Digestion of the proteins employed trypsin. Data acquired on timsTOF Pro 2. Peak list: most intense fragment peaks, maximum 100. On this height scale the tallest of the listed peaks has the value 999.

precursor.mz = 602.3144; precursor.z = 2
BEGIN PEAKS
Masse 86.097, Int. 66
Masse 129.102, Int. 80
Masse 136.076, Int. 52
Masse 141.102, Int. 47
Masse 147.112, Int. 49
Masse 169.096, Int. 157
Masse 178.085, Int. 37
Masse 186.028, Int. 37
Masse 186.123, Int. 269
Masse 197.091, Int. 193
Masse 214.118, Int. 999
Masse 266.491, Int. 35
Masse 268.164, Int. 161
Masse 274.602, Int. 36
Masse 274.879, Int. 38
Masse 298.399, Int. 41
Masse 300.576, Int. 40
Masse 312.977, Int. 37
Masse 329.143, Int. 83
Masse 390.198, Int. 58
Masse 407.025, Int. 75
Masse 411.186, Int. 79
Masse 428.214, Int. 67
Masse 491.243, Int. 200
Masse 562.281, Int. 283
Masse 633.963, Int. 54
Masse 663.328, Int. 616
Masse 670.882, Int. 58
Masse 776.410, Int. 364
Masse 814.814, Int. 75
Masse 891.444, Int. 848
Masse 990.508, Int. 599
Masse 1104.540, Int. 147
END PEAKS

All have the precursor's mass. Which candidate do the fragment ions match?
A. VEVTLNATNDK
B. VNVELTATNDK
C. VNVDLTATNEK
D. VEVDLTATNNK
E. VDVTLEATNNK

Option C. Matched b and y ion counts: 2 for A, 5 for B, 11 for C, 2 for D and 2 for E.

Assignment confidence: 0.99
Assignments: [(214.118, "b_2"), (891.444, "y_8"), (663.328, "y_6"), (990.508, "y_9"), (776.410, "y_7"), (562.281, "y_5"), (186.123, "a_2"), (491.243, "y_4"), (197.091, "b_2-NH3"), (1104.540, "y_10"), (329.143, "internal NVD"), (129.102, "y_1-H2O"), (411.186, "b_4-NH3"), (428.214, "b_4"), (86.097, "Imm-L/I"), (390.198, "y_3"), (147.112, "y_1")]